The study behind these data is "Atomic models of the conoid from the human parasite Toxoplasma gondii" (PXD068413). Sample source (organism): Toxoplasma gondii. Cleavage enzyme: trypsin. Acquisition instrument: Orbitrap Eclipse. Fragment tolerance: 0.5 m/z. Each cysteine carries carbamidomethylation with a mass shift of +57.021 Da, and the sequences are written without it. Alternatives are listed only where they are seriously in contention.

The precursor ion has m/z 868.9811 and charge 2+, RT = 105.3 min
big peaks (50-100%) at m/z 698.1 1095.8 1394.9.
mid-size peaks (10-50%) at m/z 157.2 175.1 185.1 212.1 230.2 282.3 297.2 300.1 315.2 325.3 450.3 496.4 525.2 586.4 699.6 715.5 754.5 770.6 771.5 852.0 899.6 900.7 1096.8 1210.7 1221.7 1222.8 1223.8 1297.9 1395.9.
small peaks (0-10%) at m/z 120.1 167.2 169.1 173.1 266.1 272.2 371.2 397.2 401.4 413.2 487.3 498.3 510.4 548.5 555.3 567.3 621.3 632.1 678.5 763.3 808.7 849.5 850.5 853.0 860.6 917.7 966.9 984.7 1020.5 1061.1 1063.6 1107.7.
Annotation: 175.1: y1; 401.4: y3; 586.4: y5; 699.6: y6; 770.6: y7; 899.6: y8; 450.3: y8++; 1095.8: y10; 548.5: y10++; 1210.7: y11; 1297.9: y12; 1394.9: y13; 698.1: y13++; 754.5: y14++; 230.2: b3; 157.2: y1-H2O; 212.1: b3-H2O; 325.3: b4-H2O; 1020.5: b11-H2O; 315.2: a4; 900.7: y8 iso1; 1096.8: y10 iso1; 1395.9: y13 iso1
Suggested sequence: AASLPSDPVEALGQLLR (almost certain, 99%)
Chemical formula: C76H129N21O25 | Calculated mass: 1735.9468 Da | Precursor error: +0.5 ppm | Intensity explained: 57% | Backbone bonds with an ion: 11 of 16 | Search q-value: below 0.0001 | Source protein: Uncharacterized protein (TGME49_214600, S8G4F0) | Position in protein: 3897-3913 | Residues the ladder does not order: A1-S3, P8-V9, G13-Q14